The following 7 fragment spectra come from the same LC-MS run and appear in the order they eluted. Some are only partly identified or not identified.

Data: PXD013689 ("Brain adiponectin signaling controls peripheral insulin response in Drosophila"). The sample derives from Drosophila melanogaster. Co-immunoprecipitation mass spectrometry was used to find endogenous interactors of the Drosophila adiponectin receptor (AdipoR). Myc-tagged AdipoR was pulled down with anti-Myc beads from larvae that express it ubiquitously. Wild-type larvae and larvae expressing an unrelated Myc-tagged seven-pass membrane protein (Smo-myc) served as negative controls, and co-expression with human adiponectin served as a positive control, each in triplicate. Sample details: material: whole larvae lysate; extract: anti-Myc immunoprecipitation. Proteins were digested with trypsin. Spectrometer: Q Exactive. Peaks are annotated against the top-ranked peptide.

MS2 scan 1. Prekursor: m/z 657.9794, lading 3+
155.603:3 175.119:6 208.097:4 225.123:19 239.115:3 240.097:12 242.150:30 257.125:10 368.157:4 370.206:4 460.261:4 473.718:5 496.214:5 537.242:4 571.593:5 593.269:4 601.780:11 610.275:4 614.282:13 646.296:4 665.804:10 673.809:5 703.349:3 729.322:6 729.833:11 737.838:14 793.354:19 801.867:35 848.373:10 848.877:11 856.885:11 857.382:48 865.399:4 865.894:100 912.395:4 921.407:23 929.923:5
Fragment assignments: -
Candidates: not identified

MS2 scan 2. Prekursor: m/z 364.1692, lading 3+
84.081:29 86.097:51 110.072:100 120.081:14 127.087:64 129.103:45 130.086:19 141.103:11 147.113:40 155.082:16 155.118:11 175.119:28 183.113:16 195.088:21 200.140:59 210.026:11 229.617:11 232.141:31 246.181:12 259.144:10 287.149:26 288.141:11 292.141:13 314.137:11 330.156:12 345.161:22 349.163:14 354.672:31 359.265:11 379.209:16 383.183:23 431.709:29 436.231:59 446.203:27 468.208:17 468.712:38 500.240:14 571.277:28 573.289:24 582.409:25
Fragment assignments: -
Candidates: unidentified

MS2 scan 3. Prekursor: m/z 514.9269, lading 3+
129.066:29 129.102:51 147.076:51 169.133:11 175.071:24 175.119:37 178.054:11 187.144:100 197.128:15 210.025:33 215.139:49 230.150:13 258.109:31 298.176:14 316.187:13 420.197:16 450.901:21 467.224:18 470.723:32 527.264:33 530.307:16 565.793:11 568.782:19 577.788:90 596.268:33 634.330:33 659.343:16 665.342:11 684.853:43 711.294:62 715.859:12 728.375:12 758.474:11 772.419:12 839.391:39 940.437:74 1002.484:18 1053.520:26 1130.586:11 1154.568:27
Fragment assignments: -
Candidates: none found

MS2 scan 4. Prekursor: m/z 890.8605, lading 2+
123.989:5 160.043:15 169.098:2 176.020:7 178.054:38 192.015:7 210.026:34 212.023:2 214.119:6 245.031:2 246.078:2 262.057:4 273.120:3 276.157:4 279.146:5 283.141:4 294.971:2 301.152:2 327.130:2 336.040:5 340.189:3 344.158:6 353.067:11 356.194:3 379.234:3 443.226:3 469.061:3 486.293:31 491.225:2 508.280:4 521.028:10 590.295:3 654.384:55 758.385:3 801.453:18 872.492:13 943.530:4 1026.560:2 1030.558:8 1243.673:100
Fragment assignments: -
Candidates: no reliable match

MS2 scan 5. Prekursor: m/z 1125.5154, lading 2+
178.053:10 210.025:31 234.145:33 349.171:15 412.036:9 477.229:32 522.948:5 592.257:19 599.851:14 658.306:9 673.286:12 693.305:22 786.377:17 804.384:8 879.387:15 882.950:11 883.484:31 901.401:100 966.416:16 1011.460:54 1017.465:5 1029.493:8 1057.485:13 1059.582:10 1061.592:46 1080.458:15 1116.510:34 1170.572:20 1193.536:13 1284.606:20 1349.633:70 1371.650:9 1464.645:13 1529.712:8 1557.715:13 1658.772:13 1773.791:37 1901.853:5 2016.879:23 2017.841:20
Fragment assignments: -
Candidates: no confident match

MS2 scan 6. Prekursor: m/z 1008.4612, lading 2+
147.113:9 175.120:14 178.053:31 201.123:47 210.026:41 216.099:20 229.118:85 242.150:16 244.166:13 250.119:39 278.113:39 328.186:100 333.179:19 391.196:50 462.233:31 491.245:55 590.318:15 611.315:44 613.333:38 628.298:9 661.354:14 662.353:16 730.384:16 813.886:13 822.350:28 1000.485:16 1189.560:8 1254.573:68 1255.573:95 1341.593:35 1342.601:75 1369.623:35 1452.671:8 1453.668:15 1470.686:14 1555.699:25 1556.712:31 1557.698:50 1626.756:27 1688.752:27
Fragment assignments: -
Candidates: no confident match

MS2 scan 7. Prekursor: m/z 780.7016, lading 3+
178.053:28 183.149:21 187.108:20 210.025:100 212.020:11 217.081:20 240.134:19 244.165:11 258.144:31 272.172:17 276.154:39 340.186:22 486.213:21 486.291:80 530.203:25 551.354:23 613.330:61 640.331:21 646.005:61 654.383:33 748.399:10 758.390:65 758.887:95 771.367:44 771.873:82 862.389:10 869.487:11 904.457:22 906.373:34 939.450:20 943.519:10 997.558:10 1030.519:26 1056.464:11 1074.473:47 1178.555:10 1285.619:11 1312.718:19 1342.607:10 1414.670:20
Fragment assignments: -
Candidates: no confident match